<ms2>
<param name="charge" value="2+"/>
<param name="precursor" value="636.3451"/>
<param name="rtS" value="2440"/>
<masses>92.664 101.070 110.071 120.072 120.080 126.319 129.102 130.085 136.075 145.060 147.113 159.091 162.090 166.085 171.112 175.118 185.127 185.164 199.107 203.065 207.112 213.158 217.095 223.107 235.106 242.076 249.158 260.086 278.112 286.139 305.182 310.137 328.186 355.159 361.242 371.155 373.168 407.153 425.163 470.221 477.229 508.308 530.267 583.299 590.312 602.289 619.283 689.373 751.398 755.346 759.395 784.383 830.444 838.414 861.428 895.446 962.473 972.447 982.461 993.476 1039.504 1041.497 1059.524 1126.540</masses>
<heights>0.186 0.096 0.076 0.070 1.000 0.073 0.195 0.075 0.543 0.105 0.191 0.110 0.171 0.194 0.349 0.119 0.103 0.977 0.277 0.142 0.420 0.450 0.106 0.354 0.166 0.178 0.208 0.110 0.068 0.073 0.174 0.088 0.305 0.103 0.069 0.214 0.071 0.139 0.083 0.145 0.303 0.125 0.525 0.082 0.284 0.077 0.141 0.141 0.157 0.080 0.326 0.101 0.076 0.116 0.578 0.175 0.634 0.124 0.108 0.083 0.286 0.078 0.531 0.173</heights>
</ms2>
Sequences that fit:
* VLPTGDVIGDSAK, near certain, 99%
Modifications: none; Elemental formula: C55H94N14O20; Calculated mass: 1270.6769 Da; Bonds covered: 8 of 12; Source protein: Alpha-2-macroglobulin (A2M, P01023); Protein's organism: Homo sapiens; Order not fixed by the main ion series: V1-L2, G5-D6, G9-D10, S11-A12
Assignments: 185.16: a2; 962.47: y10; 861.43: y9; 1059.52: y11; 530.27: y11^2+; 213.16: b2; 328.19: int(DVI); 477.23: y5; 590.31: y6; 371.16: int(PTGD); 129.10: y1-18; 147.11: y1; 242.08: int(GDS-18); 305.18: y3; 470.22: int(PTGDV); 689.37: y7; 260.09: int(GDS); 583.30: b6; 130.09: y1-17; 286.14: int(IGD); 373.17: int(TGDV)

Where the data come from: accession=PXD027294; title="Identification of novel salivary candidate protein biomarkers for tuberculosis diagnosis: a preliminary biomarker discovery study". This sample is of Homo sapiens origin. Saliva from people presenting with symptoms suggestive of tuberculosis was profiled by label-free shotgun proteomics to find candidate diagnostic protein biomarkers. Eleven confirmed TB cases were age-matched with eleven patients with other respiratory diseases, and pooled TB and non-TB samples were also run. Sample conditions: material: saliva. enzyme=trypsin. The instrument was Q Exactive, and the fragmentation method was HCD.